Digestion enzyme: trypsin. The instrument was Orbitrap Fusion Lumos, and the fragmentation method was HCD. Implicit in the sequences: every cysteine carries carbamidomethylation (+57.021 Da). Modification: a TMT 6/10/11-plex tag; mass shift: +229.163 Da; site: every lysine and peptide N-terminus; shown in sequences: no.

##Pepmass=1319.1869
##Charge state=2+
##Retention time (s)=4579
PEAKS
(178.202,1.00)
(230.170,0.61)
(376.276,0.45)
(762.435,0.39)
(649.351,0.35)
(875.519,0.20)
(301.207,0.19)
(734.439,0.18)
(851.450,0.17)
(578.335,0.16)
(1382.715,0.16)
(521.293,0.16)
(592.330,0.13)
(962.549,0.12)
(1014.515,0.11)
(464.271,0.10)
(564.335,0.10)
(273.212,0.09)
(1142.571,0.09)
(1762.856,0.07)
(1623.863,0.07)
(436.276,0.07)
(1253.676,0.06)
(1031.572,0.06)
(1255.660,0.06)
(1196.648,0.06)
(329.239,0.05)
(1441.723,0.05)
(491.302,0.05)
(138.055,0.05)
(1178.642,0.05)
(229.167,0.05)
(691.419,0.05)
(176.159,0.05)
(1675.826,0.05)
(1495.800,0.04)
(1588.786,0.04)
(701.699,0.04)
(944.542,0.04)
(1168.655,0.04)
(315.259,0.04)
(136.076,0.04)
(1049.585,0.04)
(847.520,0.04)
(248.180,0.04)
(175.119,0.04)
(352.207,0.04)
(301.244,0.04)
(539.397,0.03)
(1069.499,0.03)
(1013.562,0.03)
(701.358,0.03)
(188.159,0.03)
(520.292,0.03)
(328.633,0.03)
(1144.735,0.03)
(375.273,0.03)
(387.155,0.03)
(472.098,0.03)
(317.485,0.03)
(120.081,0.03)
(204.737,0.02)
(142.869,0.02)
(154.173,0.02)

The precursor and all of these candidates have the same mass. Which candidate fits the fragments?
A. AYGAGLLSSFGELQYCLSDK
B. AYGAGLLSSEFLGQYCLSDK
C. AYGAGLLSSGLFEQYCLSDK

Pick A, AYGAGLLSSFGELQYCLSDK. Matching the b and y ions to the spectrum gives 26 for A, 22 for B and 21 for C.

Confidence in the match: almost certain, 99%
What each peak is:
- 230.170: cleaved tag
- 376.276: y1+
- 762.435: b6+
- 649.351: b5+
- 875.519: b7+
- 301.207: b1+
- 734.439: a6+
- 851.450: y5+
- 578.335: y3+
- 1382.715: b12+
- 521.293: b3+
- 592.330: b4+
- 962.549: b8+
- 1014.515: y6+
- 464.271: b2+
- 564.335: a4+
- 273.212: a1+
- 1142.571: y7+
- 1762.856: y13+
- 1623.863: b14+
- 436.276: a2+
- 1253.676: b11+
- 1031.572: b9-H2O+
- 1255.660: y8+
- 1196.648: b10+
- 1441.723: y10+
- 491.302: y2+
- 1178.642: b10-H2O+
- 691.419: y4+
- 1675.826: y12+
- 1495.800: b13+
- 1588.786: y11+
- 944.542: b8-H2O+
- 1168.655: a10+
- 136.076: imm(Y)
- 1049.585: b9+
- 847.520: a7+
- 120.081: imm(F)